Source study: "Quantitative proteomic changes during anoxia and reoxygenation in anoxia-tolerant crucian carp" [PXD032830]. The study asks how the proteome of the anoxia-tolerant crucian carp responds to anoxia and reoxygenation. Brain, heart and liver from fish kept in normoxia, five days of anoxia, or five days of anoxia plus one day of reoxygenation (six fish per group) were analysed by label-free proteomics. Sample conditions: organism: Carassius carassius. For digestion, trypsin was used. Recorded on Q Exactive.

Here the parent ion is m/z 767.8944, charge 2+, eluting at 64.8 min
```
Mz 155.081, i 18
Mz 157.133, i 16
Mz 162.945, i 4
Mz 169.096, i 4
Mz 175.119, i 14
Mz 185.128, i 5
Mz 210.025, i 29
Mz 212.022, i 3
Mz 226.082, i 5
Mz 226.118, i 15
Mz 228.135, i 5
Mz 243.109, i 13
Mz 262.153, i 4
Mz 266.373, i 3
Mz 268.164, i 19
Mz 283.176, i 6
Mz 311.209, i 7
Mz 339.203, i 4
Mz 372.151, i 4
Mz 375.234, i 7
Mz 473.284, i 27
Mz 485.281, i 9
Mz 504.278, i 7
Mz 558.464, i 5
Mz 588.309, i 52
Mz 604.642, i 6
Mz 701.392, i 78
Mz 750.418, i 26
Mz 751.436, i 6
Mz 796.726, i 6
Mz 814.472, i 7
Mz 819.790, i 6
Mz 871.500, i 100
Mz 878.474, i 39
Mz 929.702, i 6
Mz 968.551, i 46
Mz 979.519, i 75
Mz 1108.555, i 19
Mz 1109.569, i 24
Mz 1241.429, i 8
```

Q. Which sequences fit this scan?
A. AINQETGAFVEISR, firm

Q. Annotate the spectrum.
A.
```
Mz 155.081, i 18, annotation ?
Mz 157.133, i 16, annotation a2
Mz 162.945, i 4, annotation ?
Mz 169.096, i 4, annotation ?
Mz 175.119, i 14, annotation y1
Mz 185.128, i 5, annotation b2
Mz 210.025, i 29, annotation ?
Mz 212.022, i 3, annotation ?
Mz 226.082, i 5, annotation ?
Mz 226.118, i 15, annotation ?
Mz 228.135, i 5, annotation ?
Mz 243.109, i 13, annotation ?
Mz 262.153, i 4, annotation y2
Mz 266.373, i 3, annotation ?
Mz 268.164, i 19, annotation ?
Mz 283.176, i 6, annotation ?
Mz 311.209, i 7, annotation ?
Mz 339.203, i 4, annotation ?
Mz 372.151, i 4, annotation internal NQE
Mz 375.234, i 7, annotation y3
Mz 473.284, i 27, annotation ?
Mz 485.281, i 9, annotation ?
Mz 504.278, i 7, annotation y4
Mz 558.464, i 5, annotation ?
Mz 588.309, i 52, annotation ?
Mz 604.642, i 6, annotation ?
Mz 701.392, i 78, annotation ?
Mz 750.418, i 26, annotation y6
Mz 751.436, i 6, annotation ?
Mz 796.726, i 6, annotation ?
Mz 814.472, i 7, annotation ?
Mz 819.790, i 6, annotation ?
Mz 871.500, i 100, annotation ?
Mz 878.474, i 39, annotation y8
Mz 929.702, i 6, annotation ?
Mz 968.551, i 46, annotation ?
Mz 979.519, i 75, annotation y9
Mz 1108.555, i 19, annotation y10
Mz 1109.569, i 24, annotation ?
Mz 1241.429, i 8, annotation ?
```

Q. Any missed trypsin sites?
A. No missed sites.

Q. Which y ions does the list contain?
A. y1, y2, y3, y4, y6, y8, y9 and y10.